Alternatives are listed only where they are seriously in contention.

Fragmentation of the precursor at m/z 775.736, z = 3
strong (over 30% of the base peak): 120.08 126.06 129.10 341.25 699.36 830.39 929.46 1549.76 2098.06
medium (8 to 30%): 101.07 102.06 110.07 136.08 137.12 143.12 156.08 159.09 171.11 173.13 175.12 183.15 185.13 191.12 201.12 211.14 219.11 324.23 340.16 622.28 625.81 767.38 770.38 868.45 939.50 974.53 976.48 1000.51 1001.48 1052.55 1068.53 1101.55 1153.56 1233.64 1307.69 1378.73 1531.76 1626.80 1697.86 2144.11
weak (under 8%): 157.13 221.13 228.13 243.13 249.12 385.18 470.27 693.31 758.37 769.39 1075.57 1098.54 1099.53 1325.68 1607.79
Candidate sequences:
* AFIGK[Label:13C(6)15N(2)]PAPDFTATAVMPDGQFK[Label:13C(6)15N(2)]	highly likely
Mods: a heavy SILAC label on K5 and a heavy SILAC label on K22; Chemical formula: C95[13C]12H161N21[15N]4O30S; Calculated monoisotopic mass: 2324.1846 Da; Precursor neutral mass: 2324.186 Da
Peak assignments: 699.36 (y6), 120.08 (imm F), 830.39 (y7), 929.46 (y8), 1307.69 (b13-H2O), 1101.55 (y10), 137.12 (y1-H2O), 219.11 (b2), 1378.73 (b14-H2O), 191.12 (a2), 101.07 (imm Q), 1000.51 (y9), 1052.55 (b10), 1325.68 (b13)

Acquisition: The material is from Gallus gallus. Sample details: material: mitotic chromosome scaffold; silac mix: SMC2 on versus SMC2 off. Proteolysis was carried out with trypsin. Mass spectrometer used: LTQ Orbitrap Velos.